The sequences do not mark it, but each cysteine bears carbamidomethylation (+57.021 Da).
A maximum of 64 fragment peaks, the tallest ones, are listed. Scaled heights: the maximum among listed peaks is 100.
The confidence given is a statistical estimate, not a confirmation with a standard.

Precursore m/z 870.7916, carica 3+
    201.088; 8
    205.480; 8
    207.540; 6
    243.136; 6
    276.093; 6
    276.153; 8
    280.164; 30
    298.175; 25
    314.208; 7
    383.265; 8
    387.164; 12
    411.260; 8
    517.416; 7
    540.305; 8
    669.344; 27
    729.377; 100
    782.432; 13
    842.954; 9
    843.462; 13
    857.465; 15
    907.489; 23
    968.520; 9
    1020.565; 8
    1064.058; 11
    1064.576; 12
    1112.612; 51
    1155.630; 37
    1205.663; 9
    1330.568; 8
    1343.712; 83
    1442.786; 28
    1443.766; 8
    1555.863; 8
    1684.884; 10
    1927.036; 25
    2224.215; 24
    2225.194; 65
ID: AEWPSLLEELVSTGQLKPEQVEK
Match probability: 99%
Molecular formula: C117H188N28O39
Mass error: -2.2 ppm
Share of listed intensity explained: 78%
Cleavages seen: 13 of 22
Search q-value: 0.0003
Source protein: ATP-dependent 6-phosphofructokinase (BJF96_g7859, A0A2J8BVE9)
Position in protein: 119-141
Precursor neutral mass: 2609.353 Da
Peak assignments:
y6	729.377
y12	1343.712
y20++	1112.612
y10	1155.630
int PSL-H2O	280.164
y13	1442.786
int PSLLEE	669.344
y17	1927.036
int PSL	298.175
y20	2224.215
y16++	907.489
y7	857.465
y15++ isotope	843.462
b3	387.164
y15	1684.884
y15++	842.954
y21++	1205.663
y18++	1020.565
int PSLLE	540.305
b2	201.088
int PSLL	411.260
y2	276.153
y14	1555.863
int SLL	314.208
y4-H2O++	243.136

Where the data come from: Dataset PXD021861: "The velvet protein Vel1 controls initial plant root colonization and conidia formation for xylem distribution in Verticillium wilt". The biological source of the sample is Verticillium dahliae JR2. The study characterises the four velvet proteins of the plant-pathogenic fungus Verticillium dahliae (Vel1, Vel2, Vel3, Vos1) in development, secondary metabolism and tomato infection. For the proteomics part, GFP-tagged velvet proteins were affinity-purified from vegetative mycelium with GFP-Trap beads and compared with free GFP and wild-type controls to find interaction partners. Sample details: strain: JR2; material: mycelium; medium: potato dextrose medium; time: 72 h growth; extract: GFP-Trap affinity pull-down. Digestion enzyme: trypsin. Instrument: Q Exactive HF. Where isotope peaks gave a fragment's charge, it was converted to its singly charged m/z.